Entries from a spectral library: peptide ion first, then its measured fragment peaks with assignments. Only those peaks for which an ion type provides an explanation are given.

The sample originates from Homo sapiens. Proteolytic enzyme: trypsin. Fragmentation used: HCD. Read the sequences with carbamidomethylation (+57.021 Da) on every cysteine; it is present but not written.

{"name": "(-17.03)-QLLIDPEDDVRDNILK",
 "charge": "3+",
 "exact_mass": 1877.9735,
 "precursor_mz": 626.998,
 "MZ": [102.055,129.102,130.086,147.113,185.092,197.128,199.107,199.180,201.123,213.087,225.124,227.104,227.175,229.119,242.186,244.166,260.197,310.212,338.207,342.130,342.203,423.296,429.263,451.291,457.155,486.778,487.327,544.290,608.811,648.337,648.828,657.338,705.847,706.336,714.851,758.445,771.391,827.930,857.520,1087.574,1216.614,1313.668],
 "height": [2.49,10.36,11.35,17.55,2.90,4.88,2.46,12.06,2.11,2.37,2.68,4.38,2.76,4.23,2.84,2.51,11.55,6.13,16.72,4.09,6.88,5.15,4.22,2.67,6.49,2.46,1.24,3.67,3.43,1.35,3.25,100.00,3.27,3.80,42.43,1.26,8.95,1.14,6.73,5.15,3.27,1.24],
 "label": ["imm. E","y1-H2O","y1-NH3","y1","int. DP-CO","a2","int. PE-CO","int. LL-CO","int. ID-CO","int. DP","b2","int. PE","int. LL","int. ID","y2-H2O","y4++","y2","a3","b3","int. DPE","int. LID","a4","y7++","b4","int. DPED","y8++","y4","y9++","y10++","y11-H2O++","y11-NH3++","y11++","y12-H2O++","y12-NH3++","y12++","y6","y13++","y14++","y7","y9","y10","y11"]}
Probability correct: 99%

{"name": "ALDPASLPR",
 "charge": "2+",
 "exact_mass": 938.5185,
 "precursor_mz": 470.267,
 "MZ": [112.087,141.102,157.133,158.092,169.097,173.129,175.119,183.113,185.092,185.128,201.123,213.086,229.118,255.145,256.128,272.173,284.123,300.155,311.686,320.692,378.204,385.253,472.287,543.325,640.377,755.406],
 "height": [5.82,9.14,100.00,2.36,8.11,1.73,20.69,2.24,11.66,48.27,13.71,9.12,12.71,7.53,1.78,12.10,5.97,13.23,2.74,51.22,2.03,8.81,30.20,26.73,91.85,20.69],
 "label": ["imm. R-NH3","int. PA-CO","a2","y1-NH3","int. PA","int. SL-CO","y1","int. SL-H2O","int. DP-CO","b2","int. SL","int. DP","int. LD","y2-NH3","int. PAS","y2","int. DPA","b3","y6-H2O++","y6++","y7++","y3","y4","y5","y6","y7"]}
Probability correct: 99%